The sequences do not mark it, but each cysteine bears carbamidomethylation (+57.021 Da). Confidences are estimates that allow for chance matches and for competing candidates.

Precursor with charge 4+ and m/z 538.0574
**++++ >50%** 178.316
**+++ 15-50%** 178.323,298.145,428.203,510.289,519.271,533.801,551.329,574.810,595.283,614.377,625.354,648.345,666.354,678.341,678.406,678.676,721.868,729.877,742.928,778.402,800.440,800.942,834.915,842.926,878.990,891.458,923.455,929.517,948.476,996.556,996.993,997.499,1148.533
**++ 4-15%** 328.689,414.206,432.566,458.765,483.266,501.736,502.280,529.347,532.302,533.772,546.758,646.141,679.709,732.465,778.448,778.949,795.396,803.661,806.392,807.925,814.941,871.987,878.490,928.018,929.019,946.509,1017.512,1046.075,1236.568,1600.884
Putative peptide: IYTRDEQWPLVIPLLHR (confidence 70%); LYTRDEQWPLVIPLLHR (confidence 20%)
Marked peaks (best match): 529.347 y(9) 2+; 533.801 precursor-NH3 4+; 546.758 b(8) 2+; 551.329 c(4); 595.283 b(9) 2+; 614.377 z(10) 2+; 666.354 c(5); 678.406 z(11) 2+; 732.465 z(6); 742.928 z(12) 2+; 795.396 c(6); 800.440 z(13) 2+; 800.942 z(13) 2+ 13C; 814.941 c(13) 2+; 878.490 z(14) 2+; 923.455 c(7); 928.018 c(15) 2+; 929.019 z(15) 2+; 929.517 z(15) 2+ 13C; 996.556 c(16) 2+; 1600.884 z(13)+H

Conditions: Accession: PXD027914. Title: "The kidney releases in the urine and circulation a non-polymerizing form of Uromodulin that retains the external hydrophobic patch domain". Experimental condition: organism: Homo sapiens; method: Orbitrap Fusion Lumos, trypsin digest, EThcD. Digestion of the proteins employed trypsin. MS2 fragmentation method: EThcD.